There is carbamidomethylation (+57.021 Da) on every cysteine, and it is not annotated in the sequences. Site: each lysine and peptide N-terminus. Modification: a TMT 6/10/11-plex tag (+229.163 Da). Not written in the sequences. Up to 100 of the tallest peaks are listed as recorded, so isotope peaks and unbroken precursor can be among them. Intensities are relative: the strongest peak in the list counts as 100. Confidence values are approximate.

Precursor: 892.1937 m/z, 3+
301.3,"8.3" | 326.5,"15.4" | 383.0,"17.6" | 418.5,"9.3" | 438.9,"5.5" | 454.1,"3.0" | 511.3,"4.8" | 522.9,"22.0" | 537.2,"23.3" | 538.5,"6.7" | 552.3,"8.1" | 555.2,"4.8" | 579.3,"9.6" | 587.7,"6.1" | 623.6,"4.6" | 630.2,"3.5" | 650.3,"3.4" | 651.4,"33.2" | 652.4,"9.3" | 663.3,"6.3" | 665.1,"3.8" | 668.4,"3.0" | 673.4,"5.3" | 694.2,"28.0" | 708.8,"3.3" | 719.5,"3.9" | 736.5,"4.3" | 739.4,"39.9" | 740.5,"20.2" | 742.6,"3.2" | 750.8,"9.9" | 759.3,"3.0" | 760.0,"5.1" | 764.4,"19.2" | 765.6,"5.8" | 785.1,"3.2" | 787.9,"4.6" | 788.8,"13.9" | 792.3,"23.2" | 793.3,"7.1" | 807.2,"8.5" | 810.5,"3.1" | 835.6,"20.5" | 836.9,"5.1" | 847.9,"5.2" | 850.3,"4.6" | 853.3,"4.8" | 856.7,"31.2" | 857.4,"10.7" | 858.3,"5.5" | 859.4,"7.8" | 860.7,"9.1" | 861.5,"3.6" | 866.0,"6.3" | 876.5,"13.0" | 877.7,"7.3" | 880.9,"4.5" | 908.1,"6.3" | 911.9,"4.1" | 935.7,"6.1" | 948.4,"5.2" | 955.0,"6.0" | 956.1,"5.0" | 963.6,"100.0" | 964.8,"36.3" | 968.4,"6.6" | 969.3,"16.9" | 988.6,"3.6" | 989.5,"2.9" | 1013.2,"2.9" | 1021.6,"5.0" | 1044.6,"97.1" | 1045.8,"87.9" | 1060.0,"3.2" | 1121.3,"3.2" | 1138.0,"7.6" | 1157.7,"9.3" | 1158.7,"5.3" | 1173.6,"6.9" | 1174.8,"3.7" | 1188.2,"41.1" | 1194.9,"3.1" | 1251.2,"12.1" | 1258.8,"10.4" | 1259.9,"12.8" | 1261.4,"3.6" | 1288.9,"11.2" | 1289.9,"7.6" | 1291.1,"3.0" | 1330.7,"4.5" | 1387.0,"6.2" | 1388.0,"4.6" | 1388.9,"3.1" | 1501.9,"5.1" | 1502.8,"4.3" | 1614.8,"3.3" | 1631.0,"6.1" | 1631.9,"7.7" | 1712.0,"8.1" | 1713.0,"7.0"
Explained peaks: y6 (739.4); y7 +H (876.5); y9 +PA (1044.6); y9++ (522.9); y10 +L (1157.7); y10++ (579.3); y11 +T (1258.8); y13 +GA (1387.0); y13++ (694.2); y14 +D (1501.9); y15 +I (1614.8); y16 +P (1712.0); y16++ (856.7); y23+++ (792.3); b1 +A (301.3); b4 +PPG (552.3); b5 +V (651.4); b6 +I (764.4); b6++ (383.0); b7 +A (835.6); b7++ (418.5); b8 +Q (963.6); b10 +PI (1173.6); b11 +D (1288.9); b12++ +G (673.4); b15 +ATL (1631.0); b23++ (1251.2); y4-H2O (511.3); b15-H2O++ (807.2); a6 (736.5); b5 isotope (652.4); y6 isotope (740.5); b6 isotope (765.6); y7 isotope (877.7); b8 isotope (964.8); y10 isotope (1158.7); b10 isotope (1174.8); b11 isotope (1289.9); y13 isotope (1388.0); y14 isotope (1502.8); b15 isotope (1631.9); y16 isotope (1713.0)
Best candidate: APPGVIAQPIDGATLPAHPLQLIR (very strong)
PTMs: only the fixed ones; Calculated monoisotopic mass: 2673.5533 Da; Error: +2.2 ppm; Explained intensity: 60%; Species: Paratrimastix pyriformis; Observed mass: 2673.559 Da

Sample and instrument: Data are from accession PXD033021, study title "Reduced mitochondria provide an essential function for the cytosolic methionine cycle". Species of origin: Paratrimastix pyriformis. The sample: material: cells; tmt channels: differential centrifugation subcellular fractions (LOPIT). Cleavage enzyme: trypsin. Instrument: Orbitrap Fusion (fragmentation by CID). Low-resolution MS/MS; allow 0.5 m/z on fragment masses.